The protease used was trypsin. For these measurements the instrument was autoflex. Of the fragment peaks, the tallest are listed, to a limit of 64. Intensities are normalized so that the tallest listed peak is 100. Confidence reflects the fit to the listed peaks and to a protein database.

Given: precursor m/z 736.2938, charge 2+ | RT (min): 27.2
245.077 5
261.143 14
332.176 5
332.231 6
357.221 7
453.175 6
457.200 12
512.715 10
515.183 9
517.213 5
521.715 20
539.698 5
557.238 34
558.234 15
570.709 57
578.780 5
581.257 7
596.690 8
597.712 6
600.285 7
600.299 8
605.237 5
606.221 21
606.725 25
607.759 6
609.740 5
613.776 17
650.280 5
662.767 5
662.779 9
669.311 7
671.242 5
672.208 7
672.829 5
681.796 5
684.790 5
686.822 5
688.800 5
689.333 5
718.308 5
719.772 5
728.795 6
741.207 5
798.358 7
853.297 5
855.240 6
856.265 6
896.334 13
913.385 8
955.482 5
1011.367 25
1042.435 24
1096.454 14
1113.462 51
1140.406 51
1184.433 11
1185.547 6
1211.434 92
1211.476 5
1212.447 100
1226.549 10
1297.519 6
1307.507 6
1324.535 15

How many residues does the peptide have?
Peptide length = 12 residues.

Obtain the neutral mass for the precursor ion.
By the relation M = (m/z − 1.00728) × 2, M is 1470.573 Da.

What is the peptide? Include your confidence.
KLDDQS[+79.9663]EDEALE
Probability: 99%
Alternatives: none

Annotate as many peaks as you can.
261.143 y_2, 332.176 y_3, 600.299 b_5, 896.334 b_7, 1011.367 b_8, 1140.406 b_9, 570.709 b_9(2+), 1211.434 b_10, 606.221 b_10(2+), 1324.535 b_11, 662.767 b_11(2+), 558.234 y_5-H2O, 669.311 b_6-H3PO4, 798.358 b_7-H3PO4, 913.385 b_8-H3PO4, 457.200 b_8-H3PO4(2+), 1042.435 b_9-H3PO4, 521.715 b_9-H3PO4(2+), 1113.462 b_10-H3PO4, 557.238 b_10-H3PO4(2+), 597.712 b_10-NH3(2+), 1226.549 b_11-H3PO4, 1307.507 b_11-NH3, 613.776 b_11-H3PO4(2+), 245.077 ED internal, 606.725 b_10(2+) M+1, 1212.447 b_10 M+1